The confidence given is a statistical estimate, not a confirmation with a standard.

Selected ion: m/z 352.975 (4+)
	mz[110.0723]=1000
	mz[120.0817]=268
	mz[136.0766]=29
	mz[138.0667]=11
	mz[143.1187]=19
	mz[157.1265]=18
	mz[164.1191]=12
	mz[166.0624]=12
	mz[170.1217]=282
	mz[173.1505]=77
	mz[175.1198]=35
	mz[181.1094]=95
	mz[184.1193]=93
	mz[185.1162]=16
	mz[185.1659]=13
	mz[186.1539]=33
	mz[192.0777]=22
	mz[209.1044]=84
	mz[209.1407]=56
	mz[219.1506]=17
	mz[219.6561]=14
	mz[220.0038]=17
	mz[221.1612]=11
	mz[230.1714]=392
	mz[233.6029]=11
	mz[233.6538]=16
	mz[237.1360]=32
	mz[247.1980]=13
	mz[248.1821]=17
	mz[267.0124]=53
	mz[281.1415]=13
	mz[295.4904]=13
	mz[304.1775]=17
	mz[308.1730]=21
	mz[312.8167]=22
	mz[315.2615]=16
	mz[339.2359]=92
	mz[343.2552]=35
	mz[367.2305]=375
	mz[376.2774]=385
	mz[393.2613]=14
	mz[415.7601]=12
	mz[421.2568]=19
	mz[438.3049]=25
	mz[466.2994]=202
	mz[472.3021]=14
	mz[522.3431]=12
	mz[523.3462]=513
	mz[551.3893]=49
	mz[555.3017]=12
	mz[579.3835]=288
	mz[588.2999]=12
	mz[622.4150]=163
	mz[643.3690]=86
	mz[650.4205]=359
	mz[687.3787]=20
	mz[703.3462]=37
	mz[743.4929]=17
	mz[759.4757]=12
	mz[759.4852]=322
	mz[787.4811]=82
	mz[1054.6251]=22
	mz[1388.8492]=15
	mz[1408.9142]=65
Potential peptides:
- (+229.16)-HVLAHVFK(+229.16) (prob. 99%)
Modifications: a TMT 6/10/11-plex tag on the N-terminus and a TMT 6/10/11-plex tag on K8
Molecular formula: C62[13C]8H111N15[15N]2O13
Calculated mass: 1407.8756 Da
Bonds covered: 7 of 7
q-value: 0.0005
Observed mass: 1407.871 Da
Fragment ions:
imm(H): 110.0723
imm(F): 120.0817
int AH-CO: 181.1094
b1²⁺: 184.1193
int AH: 209.1044
int HV-CO: 209.1407
intact tag: 230.1714
b2²⁺: 233.6538
int HV: 237.1360
int AHV: 308.1730
a1: 339.2359
b1: 367.2305
y1: 376.2774
y5²⁺: 415.7601
int VLAH: 421.2568
a2: 438.3049
b2: 466.2994
y6²⁺: 472.3021
y2: 523.3462
a3: 551.3893
b3: 579.3835
y3: 622.4150
b4: 650.4205
y4: 759.4757
a5: 759.4852
b5: 787.4811

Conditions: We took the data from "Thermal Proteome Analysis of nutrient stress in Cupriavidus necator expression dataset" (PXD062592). Sampled organism(s): Cupriavidus necator H16. Sample conditions: strain: H16; material: cells. Digest: trypsin. Instrument used: Q Exactive. Fragment m/z values are singly charged equivalents where a charge could be assigned, and as recorded otherwise.